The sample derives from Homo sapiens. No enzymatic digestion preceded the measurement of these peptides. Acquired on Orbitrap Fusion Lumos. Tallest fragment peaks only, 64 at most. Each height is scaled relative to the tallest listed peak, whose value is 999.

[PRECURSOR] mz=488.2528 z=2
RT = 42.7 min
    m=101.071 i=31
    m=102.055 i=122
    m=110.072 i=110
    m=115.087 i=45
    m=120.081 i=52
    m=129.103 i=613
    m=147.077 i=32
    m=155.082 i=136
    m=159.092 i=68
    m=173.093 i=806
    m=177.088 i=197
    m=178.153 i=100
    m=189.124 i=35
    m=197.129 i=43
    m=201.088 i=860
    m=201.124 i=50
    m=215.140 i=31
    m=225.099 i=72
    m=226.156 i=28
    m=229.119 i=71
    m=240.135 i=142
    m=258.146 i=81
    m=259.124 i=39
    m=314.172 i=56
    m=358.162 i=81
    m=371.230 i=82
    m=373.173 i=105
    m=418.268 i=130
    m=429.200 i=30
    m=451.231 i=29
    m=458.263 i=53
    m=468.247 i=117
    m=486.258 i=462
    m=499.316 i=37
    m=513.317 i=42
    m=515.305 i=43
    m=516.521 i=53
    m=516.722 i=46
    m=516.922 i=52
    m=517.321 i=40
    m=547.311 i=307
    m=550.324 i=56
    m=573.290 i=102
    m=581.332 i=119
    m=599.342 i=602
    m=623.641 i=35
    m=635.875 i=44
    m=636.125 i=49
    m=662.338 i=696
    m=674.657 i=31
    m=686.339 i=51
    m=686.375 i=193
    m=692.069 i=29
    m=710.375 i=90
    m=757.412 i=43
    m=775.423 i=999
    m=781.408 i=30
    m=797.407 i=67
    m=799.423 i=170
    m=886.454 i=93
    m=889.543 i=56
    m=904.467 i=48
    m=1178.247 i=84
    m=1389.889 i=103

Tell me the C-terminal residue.
It is alanine (A).

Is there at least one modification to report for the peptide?
No, nothing to report.

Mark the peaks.
imm E 102.055, a_2 173.093, y_2 177.088, b_2 201.088, y_4-NH3++ 201.124, int LD 229.119, int EK-H2O 240.135, int EK 258.146, b_3 314.172, int ELD 358.162, int EKI 371.230, int DEK 373.173, y_4 418.268, b_4 429.200, int EKIS 458.263, int LDEK 486.258, y_5 547.311, y_6 662.338, b_6 686.339, y_7-H2O 757.412, y_7 775.423, b_7-H2O 781.408, b_7 799.423, b_8 886.454, y_8 904.467

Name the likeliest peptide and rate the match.
1. AELDEKISA | 99%

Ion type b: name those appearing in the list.
b2, b3, b4, b6, b7 and b8.

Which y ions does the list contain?
y2, y4, y5, y6, y7 and y8.

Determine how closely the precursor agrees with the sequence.
We calculate m/z 488.2533, so the error is -1.0 ppm.